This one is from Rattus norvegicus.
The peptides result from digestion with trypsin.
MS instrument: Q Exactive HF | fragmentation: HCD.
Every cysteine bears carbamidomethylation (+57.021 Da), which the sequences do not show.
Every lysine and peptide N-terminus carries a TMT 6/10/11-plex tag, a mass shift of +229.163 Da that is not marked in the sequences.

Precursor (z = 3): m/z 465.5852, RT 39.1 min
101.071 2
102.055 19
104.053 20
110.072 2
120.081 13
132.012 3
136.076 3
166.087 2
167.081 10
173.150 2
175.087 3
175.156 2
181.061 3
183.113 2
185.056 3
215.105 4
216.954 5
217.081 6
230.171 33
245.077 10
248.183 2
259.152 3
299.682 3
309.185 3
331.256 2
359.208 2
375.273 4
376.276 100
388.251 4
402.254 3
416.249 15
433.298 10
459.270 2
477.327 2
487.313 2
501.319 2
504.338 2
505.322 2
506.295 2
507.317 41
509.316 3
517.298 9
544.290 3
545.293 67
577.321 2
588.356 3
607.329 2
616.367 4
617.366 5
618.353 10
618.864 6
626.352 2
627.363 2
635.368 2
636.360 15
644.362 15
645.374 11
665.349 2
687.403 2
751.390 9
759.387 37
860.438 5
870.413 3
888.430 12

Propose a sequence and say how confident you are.
  WEVDEMK, probability 98%

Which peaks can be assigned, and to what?
376.276: y1, 507.317: y2, 636.360: y3, 751.390: y4, 416.249: b1, 545.293: b2, 644.362: b3, 759.387: b4, 888.430: b5, 618.353: y3-H2O, 626.352: b3-H2O, 870.413: b5-H2O, 388.251: a1, 517.298: a2, 616.367: a3, 860.438: a5, 215.105: VD internal, 217.081: DE-CO internal, 245.077: DE internal, 102.055: Imm-E, 104.053: Imm-M, 230.171: cleaved tag

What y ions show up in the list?
y1, y2, y3 and y4.

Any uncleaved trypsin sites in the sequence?
Missed cleavages: none.

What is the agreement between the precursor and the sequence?
Error in ppm: +1.5 (calculated m/z 465.5845).